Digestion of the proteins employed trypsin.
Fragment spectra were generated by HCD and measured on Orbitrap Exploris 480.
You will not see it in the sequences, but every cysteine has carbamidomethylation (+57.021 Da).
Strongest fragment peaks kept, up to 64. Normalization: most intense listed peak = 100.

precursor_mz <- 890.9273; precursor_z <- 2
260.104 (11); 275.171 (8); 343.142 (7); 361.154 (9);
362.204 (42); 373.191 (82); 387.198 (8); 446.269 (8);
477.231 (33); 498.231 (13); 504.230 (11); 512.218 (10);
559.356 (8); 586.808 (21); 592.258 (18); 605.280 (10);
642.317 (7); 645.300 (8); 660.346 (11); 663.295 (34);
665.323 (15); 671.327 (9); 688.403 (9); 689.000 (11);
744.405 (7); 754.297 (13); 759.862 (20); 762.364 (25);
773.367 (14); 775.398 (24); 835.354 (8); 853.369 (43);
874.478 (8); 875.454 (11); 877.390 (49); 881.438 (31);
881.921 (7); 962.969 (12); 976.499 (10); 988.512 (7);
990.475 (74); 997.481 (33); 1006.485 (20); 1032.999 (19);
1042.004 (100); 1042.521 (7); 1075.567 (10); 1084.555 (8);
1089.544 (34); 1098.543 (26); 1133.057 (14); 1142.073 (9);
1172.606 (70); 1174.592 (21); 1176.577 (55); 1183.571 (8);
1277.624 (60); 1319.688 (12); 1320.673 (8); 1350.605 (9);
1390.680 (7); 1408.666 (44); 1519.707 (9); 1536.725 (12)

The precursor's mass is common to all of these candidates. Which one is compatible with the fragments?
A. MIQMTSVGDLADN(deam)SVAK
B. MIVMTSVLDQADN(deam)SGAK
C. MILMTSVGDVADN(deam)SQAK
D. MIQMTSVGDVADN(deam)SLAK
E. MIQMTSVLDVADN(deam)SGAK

The answer is E. Ion types: b and y; matched: 9 for A, 6 for B, 2 for C, 9 for D and 16 for E.

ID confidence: 0.99
Peaks accounted for: y(3) (275.17) | y(4) (362.20) | y(5) (477.23) | y(6) (592.26) | y(7) (663.30) | y(8) (762.36) | y(9) (877.39) | y(10) (990.48) | y(11) (1089.54) | y(12) (1176.58) | y(13) (1277.62) | y(14) (1408.67) | y(15) (1536.73) | b(3) (373.19) | b(4) (504.23) | b(5) (605.28) | y(15)-NH3 (1519.71) | y(15)-H2O²⁺ (759.86) | b(7)-H2O (773.37) | parent-H2O²⁺ (881.92) | int QM (260.10) | int QMT-H2O (343.14) | int QMT (361.15)